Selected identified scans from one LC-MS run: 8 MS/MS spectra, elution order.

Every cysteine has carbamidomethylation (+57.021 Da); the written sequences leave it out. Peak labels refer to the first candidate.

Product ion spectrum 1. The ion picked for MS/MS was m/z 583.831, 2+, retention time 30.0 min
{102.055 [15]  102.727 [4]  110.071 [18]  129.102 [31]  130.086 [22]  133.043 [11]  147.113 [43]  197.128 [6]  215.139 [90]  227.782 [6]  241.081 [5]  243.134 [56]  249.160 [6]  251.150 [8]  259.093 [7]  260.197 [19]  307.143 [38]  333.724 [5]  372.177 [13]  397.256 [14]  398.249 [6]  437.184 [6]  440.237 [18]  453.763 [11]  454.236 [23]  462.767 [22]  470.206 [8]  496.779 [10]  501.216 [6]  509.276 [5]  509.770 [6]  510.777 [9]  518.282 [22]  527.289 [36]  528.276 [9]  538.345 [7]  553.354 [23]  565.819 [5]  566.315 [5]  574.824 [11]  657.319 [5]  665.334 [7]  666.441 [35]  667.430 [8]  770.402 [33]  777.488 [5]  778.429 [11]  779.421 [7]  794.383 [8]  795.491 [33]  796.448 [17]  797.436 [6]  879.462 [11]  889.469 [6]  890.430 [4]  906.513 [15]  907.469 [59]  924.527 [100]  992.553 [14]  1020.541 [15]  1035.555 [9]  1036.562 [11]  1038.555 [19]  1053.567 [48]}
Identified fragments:
- 147.113: y1 +K
- 260.197: y2 +L
- 397.256: y3 +H
- 553.354: y4 +R
- 666.441: y5 +I
- 333.724: y5++
- 795.491: y6 +E
- 398.249: y6++
- 924.527: y7 +E
- 462.767: y7++
- 1053.567: y8 +E
- 527.289: y8++
- 243.134: b2 +LE
- 372.177: b3 +E
- 501.216: b4 +E
- 770.402: b6 +IR
- 907.469: b7 +H
- 454.236: b7++
- 1020.541: b8 +L
- 510.777: b8++
- 129.102: y1-H2O
- 130.086: y1-NH3
- 906.513: y7-H2O
- 453.763: y7-H2O++
- 1035.555: y8-H2O
- 518.282: y8-H2O++
- 890.430: b7-NH3
- 215.139: a2
- 992.553: a8
- 574.824: p-H2O++
- 241.081: int(EE-H2O)
- 251.150: int(HL)
- 259.093: int(EE)
- 528.276: int(EEIR)
- 102.055: E immonium
- 110.071: H immonium
- 1036.562: y8-H2O M+1
Peptide candidates: {"LEEEIRHLK": 0.99}
Backbone bonds with an ion: 8 of 8; Organism: Mus musculus

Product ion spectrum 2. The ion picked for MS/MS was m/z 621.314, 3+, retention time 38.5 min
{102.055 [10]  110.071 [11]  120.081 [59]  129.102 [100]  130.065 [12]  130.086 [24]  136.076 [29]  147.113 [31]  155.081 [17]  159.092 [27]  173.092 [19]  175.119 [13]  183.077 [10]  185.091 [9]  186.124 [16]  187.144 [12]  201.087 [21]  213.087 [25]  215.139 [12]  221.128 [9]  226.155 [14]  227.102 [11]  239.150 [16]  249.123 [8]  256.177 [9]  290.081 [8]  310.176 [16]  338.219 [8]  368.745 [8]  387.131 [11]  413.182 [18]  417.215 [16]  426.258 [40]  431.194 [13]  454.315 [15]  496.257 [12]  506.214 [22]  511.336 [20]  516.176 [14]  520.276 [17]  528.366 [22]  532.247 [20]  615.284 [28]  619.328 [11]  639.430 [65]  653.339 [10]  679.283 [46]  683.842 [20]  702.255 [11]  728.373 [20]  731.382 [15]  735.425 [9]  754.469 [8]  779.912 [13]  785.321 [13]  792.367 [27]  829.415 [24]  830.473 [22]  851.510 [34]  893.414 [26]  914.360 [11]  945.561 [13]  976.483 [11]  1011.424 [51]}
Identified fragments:
- 147.113: y1 +K
- 310.176: y2 +Y
- 496.257: y3 +W
- 785.321: y5 +CE
- 1011.424: y7 +PE
- 506.214: y7++
- 256.177: b2 +VR
- 454.315: b4 +VV
- 511.336: b5 +G
- 639.430: b6 +K
- 368.745: b7++ +P
- 851.510: b8 +D
- 426.258: b8++
- 619.328: b11++ +PEC
- 683.842: b12++ +E
- 129.102: y1-H2O
- 130.086: y1-NH3
- 239.150: b2-NH3
- 120.081: b2-NH3++
- 338.219: b3-NH3
- 185.091: int(PD-CO)
- 186.124: int(GK)
- 213.087: int(PD)
- 226.155: int(KP)
- 227.102: int(PE)
- 290.081: int(EC)
- 387.131: int(PEC)
- 516.176: int(PECE)
- 702.255: int(PECEW)
- 102.055: E immonium
- 136.076: Y immonium
- 159.092: W immonium
Peptide candidates: {"VRVVGKPDPECEWYK": 0.99}
Backbone bonds with an ion: 11 of 14; Organism: Mus musculus
Likely co-fragmented peptide: EAFTIM[Oxidation]DQNR (2+, m/z 620.79): y1 175.119, b2 201.087, y4 532.247, y5 679.283, y6 792.367, y7 893.414

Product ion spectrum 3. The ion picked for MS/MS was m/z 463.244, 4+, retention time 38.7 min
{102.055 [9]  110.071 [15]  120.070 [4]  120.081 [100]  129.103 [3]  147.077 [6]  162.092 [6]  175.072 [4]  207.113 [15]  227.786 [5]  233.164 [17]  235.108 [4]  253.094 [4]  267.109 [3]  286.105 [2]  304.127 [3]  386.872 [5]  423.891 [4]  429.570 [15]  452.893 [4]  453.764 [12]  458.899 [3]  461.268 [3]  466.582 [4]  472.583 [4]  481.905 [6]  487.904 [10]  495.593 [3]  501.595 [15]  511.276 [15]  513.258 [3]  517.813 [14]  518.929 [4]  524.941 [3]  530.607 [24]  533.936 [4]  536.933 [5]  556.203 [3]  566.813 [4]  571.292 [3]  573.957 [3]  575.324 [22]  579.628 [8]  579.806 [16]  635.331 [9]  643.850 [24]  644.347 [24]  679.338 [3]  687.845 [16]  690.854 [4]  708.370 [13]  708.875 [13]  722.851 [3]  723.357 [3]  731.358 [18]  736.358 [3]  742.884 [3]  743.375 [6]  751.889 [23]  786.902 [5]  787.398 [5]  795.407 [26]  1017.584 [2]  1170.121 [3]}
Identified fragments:
- 461.268: y7++
- 517.813: y8++ +I
- 575.324: y9++ +D
- 643.850: y10++ +H
- 429.570: y10+++
- 708.370: y11++ +E
- 472.583: y11+++
- 751.889: y12++ +S
- 501.595: y12+++
- 795.407: y13++ +S
- 530.607: y13+++
- 579.628: y14+++ +F
- 129.103: y1-H2O
- 1017.584: y8-NH3
- 566.813: y9-NH3++
- 635.331: y10-NH3++
- 742.884: y12-H2O++
- 743.375: y12-NH3++
- 786.902: y13-NH3++
- 233.164: a2
- 147.077: int(SS-CO)
- 175.072: int(SS)
- 207.113: int(FS-CO)
- 235.108: int(FS)
- 253.094: int(HD)
- 267.109: int(EH)
- 102.055: E immonium
- 110.071: H immonium
- 120.081: F immonium
- 644.347: y10++ M+1
- 708.875: y11++ M+1
- 787.398: y13-NH3++ M+1
Peptide candidates: {"IFSSEHDIFRESVRK": 0.99}
Backbone bonds with an ion: 8 of 14; Organism: Mus musculus

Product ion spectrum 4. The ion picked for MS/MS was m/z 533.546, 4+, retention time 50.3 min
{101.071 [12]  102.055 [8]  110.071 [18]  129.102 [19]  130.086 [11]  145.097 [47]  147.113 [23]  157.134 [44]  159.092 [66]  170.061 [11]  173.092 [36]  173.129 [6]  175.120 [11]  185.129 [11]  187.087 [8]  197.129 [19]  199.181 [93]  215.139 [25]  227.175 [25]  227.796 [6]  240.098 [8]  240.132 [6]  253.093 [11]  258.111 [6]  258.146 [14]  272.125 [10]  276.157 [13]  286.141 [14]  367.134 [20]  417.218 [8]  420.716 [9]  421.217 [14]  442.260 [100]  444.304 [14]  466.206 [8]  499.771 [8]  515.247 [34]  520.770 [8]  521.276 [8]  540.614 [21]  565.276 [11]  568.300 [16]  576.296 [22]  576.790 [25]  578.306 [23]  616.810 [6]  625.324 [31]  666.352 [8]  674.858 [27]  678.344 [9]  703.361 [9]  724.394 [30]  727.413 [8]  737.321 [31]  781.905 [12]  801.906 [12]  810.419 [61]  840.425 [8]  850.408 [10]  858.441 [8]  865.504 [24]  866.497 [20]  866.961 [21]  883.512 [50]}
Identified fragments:
- 175.120: y1 +R
- 444.304: y3 +RL
- 883.512: y8
- 442.260: y8++
- 499.771: y9++ +D
- 568.300: y10++ +H
- 625.324: y11++ +N
- 417.218: y11+++
- 674.858: y12++ +V
- 724.394: y13++ +V
- 781.905: y14++ +D
- 810.419: y15++ +G
- 540.614: y15+++
- 866.961: y16++ +I
- 578.306: y16+++
- 227.175: b2 +LI
- 865.504: y8-H2O
- 616.810: y11-NH3++
- 666.352: y12-NH3++
- 801.906: y15-NH3++
- 858.441: y16-NH3++
- 199.181: a2
- 145.097: int(TA-CO)
- 157.134: int(AI-CO)
- 173.092: int(TA)
- 185.129: int(AI)
- 197.129: int(IT-H2O)
- 215.139: int(IT)
- 253.093: int(HD)
- 272.125: int(GDV)
- 286.141: int(IGD)
- 367.134: int(NHD)
- 466.206: int(VNHD)
- 110.071: H immonium
Peptide candidates: {"LITAIGDVVNHDPAVGDRLR": 0.99}
Backbone bonds with an ion: 12 of 19; Organism: Mus musculus

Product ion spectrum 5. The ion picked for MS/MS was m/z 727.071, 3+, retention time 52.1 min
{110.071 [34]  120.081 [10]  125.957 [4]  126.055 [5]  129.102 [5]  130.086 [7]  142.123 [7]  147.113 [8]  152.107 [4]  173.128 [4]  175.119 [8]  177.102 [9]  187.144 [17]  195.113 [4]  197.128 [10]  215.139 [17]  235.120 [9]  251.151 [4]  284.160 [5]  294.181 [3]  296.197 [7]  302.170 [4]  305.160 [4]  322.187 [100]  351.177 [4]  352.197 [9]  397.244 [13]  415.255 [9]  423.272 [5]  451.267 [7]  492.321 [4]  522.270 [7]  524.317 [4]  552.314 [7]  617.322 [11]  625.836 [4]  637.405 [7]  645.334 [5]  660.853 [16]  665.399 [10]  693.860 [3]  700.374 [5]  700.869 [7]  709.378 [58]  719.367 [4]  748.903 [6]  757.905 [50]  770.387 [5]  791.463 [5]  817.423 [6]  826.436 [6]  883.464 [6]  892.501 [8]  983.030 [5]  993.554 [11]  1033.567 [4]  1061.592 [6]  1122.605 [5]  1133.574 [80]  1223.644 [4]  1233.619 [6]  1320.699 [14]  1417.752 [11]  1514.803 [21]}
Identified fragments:
- 147.113: y1 +K
- 294.181: y2 +F
- 522.270: y4 +PM
- 791.463: y6 +LR
- 892.501: y7 +T
- 993.554: y8 +T
- 1122.605: y9 +E
- 1223.644: y10 +T
- 1320.699: y11 +P
- 660.853: y11++
- 1417.752: y12 +P
- 709.378: y12++
- 1514.803: y13 +P
- 757.905: y13++
- 826.436: y14++ +H
- 983.030: y17++ +VTL
- 1033.567: y18++ +T
- 215.139: b2 +LT
- 415.255: b4 +VT
- 665.399: b6 +LH
- 129.102: y1-H2O
- 130.086: y1-NH3
- 700.374: y12-H2O++
- 700.869: y12-NH3++
- 748.903: y13-H2O++
- 817.423: y14-H2O++
- 197.128: b2-H2O
- 296.197: b3-H2O
- 397.244: b4-H2O
- 187.144: a2
- 637.405: a6
- 195.113: int(PP)
- 235.120: int(HP)
- 251.151: int(LH)
- 284.160: int(TVT-H2O)
- 302.170: int(TVT)
- 352.197: int(TLH)
- 451.267: int(VTLH)
- 110.071: H immonium
- 120.081: F immonium
Peptide candidates: {"LTVTLHPPPTETTLRPMFK": 0.99}
Backbone bonds with an ion: 15 of 18; Organism: Mus musculus

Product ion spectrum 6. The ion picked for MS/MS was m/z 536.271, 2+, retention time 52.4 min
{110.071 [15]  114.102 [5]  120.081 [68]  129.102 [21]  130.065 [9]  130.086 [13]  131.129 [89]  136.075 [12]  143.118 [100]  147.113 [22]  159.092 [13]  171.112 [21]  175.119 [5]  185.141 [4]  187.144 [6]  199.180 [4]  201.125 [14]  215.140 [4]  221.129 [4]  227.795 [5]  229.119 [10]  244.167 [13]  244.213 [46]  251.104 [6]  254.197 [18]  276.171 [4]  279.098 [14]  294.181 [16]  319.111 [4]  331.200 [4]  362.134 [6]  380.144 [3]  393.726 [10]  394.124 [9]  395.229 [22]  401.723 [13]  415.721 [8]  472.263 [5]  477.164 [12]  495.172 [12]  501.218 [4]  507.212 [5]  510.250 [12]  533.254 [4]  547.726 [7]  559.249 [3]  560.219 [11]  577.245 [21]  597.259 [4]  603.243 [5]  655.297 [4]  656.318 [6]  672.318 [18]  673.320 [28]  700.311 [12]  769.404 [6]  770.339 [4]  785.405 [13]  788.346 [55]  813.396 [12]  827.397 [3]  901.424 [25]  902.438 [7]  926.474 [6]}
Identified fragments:
- 147.113: y1 +K
- 294.181: y2 +F
- 395.229: y3 +T
- 510.250: y4 +D
- 673.320: y5 +Y
- 788.346: y6 +D
- 901.424: y7 +I
- 171.112: b2 +GL
- 129.102: y1-H2O
- 130.086: y1-NH3
- 276.171: y2-H2O
- 770.339: y6-H2O
- 143.118: a2
- 201.125: int(ID-CO)
- 229.119: int(ID)
- 251.104: int(DY-CO)
- 279.098: int(DY)
- 362.134: int(YDT-H2O)
- 380.144: int(YDT)
- 394.124: int(DYD)
- 495.172: int(DYDT)
- 507.212: int(IDYD)
- 120.081: F immonium
- 136.075: Y immonium
Peptide candidates: {"GLIDYDTFK": 0.99}
Backbone bonds with an ion: 7 of 8; Organism: Mus musculus

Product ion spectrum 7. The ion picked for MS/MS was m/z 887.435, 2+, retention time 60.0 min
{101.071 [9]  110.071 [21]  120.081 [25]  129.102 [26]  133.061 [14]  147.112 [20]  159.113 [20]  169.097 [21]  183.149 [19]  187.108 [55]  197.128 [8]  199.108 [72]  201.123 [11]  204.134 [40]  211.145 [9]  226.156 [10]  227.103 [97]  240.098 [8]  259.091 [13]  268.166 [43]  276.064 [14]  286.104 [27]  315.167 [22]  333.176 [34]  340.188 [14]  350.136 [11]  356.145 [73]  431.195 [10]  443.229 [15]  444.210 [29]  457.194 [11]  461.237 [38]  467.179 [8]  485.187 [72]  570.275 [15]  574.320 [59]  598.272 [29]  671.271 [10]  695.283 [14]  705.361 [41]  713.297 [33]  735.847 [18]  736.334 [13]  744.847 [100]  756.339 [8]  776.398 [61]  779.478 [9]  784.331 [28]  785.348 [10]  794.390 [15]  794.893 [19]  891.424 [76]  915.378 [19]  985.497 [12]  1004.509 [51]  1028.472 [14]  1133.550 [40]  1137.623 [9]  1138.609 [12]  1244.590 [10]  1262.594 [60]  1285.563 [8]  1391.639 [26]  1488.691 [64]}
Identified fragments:
- 147.112: y1 +K
- 204.134: y2 +G
- 333.176: y3 +E
- 461.237: y4 +Q
- 574.320: y5 +L
- 705.361: y6 +M
- 776.398: y7 +A
- 891.424: y8 +D
- 1004.509: y9 +L
- 1133.550: y10 +E
- 1262.594: y11 +E
- 1391.639: y12 +E
- 1488.691: y13 +P
- 744.847: y13++
- 794.390: y14++ +V
- 187.108: b2 +VS
- 129.102: y1-H2O
- 315.167: y3-H2O
- 443.229: y4-H2O
- 444.210: y4-NH3
- 1244.590: y11-H2O
- 735.847: y13-H2O++
- 736.334: y13-NH3++
- 169.097: b2-H2O
- 268.166: b3-H2O
- 159.113: a2
- 197.128: int(VP)
- 199.108: int(PE-CO)
- 227.103: int(PE)
- 259.091: int(EE)
- 356.145: int(PEE)
- 431.195: int(LDAM)
- 485.187: int(PEEE)
- 598.272: int(PEEEL)
- 713.297: int(PEEELD)
- 101.071: Q immonium
- 794.893: y14++ M+1
Peptide candidates: {"VSVPEEELDAMLQEGK": 0.99}
Backbone bonds with an ion: 14 of 15; Organism: Mus musculus

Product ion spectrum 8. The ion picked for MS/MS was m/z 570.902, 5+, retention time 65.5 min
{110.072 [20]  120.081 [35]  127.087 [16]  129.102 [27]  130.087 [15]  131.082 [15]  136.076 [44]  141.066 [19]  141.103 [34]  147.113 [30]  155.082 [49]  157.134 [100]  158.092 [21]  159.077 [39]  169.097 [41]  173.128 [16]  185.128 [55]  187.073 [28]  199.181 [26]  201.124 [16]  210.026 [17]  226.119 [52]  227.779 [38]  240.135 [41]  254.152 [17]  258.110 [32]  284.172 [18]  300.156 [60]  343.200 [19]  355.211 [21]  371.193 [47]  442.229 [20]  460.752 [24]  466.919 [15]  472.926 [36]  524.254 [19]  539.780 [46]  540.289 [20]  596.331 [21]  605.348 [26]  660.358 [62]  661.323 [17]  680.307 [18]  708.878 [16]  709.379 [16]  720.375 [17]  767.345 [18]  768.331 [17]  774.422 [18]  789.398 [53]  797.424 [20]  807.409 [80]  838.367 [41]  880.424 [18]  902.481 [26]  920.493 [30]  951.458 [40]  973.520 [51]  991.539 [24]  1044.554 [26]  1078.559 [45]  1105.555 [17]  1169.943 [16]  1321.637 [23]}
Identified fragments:
- 147.113: y1 +K
- 284.172: y2 +H
- 355.211: y3 +A
- 605.348: y5 +LH
- 720.375: y6 +D
- 807.409: y7 +S
- 920.493: y8 +L
- 460.752: y8++
- 991.539: y9 +A
- 1078.559: y10 +S
- 539.780: y10++
- 596.331: y11++ +L
- 660.358: y13++ +GA
- 708.878: y14++ +P
- 472.926: y14+++
- 185.128: b2 +IA
- 300.156: b3 +D
- 371.193: b4 +A
- 1321.637: b14
- 661.323: b14++
- 129.102: y1-H2O
- 130.087: y1-NH3
- 789.398: y7-H2O
- 902.481: y8-H2O
- 973.520: y9-H2O
- 157.134: a2
- 343.200: a4
- 127.087: int(PG-CO)
- 131.082: int(AS-CO)
- 141.066: int(AS-H2O)
- 155.082: int(PG)
- 159.077: int(AS)
- 173.128: int(LS-CO)
- 187.073: int(AD)
- 201.124: int(LS)
- 226.119: int(PGA)
- 258.110: int(ADA)
- 110.072: H immonium
- 709.379: y14++ M+1
Peptide candidates: {"IADALASAAGHLDDLPGALSALSDLHAHK": 0.99}
Backbone bonds with an ion: 16 of 28; Organism: Mus musculus

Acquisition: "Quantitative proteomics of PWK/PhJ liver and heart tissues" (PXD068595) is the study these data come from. Derived from Mus musculus. Study of the PWK/PhJ mouse as a model of diet-induced steatohepatitis with cardiac dysfunction. Male and female mice housed at thermoneutral or room temperature were fed chow or Western diet, and liver and heart tissues were profiled by label-free proteomics. Tissue powder lysed in guanidine hydrochloride, reduced, alkylated, trypsin digested, SPE desalted; nanoLC on 50 cm C18 column, Orbitrap Exploris 480, BoxCar DDA acquisition for individual samples; high-pH fractionated pooled library acquired by DDA. The sample: strain: PWK/PhJ; material: heart. Protease for the digest: trypsin. Data were collected with HCD fragmentation on Orbitrap Exploris 480.